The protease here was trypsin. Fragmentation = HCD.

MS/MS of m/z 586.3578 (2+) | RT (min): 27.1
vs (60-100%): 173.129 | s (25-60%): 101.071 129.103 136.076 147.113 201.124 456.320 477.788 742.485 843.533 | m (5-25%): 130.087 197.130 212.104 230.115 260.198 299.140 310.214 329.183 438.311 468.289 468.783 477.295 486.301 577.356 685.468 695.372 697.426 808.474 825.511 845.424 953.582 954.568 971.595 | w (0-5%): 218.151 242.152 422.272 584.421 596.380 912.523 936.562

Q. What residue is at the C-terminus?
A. K, lysine.

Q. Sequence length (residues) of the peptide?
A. Peptide length = 11 residues.

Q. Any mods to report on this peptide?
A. No, none.

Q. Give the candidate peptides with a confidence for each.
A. SLQTGTKPVLK [confident, 99%]

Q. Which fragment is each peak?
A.
173.129 → a2
843.533 → y8
101.071 → imm(Q)
456.320 → y4
477.788 → y9-NH3++
129.103 → y1-H2O
742.485 → y7
201.124 → b2
147.113 → y1
477.295 → y9-H2O++
954.568 → y9-NH3
260.198 → y2
971.595 → y9
130.087 → y1-NH3
486.301 → y9++
329.183 → b3
438.311 → y4-H2O
310.214 → int. PVL
230.115 → int. QT
197.130 → int. PV
953.582 → y9-H2O
577.356 → precursor-H2O++
212.104 → int. QT-H2O
685.468 → y6
584.421 → y5
422.272 → y8++
912.523 → b9
242.152 → int. LQ

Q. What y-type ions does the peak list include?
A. y1, y2, y4, y5, y6, y7, y8 and y9.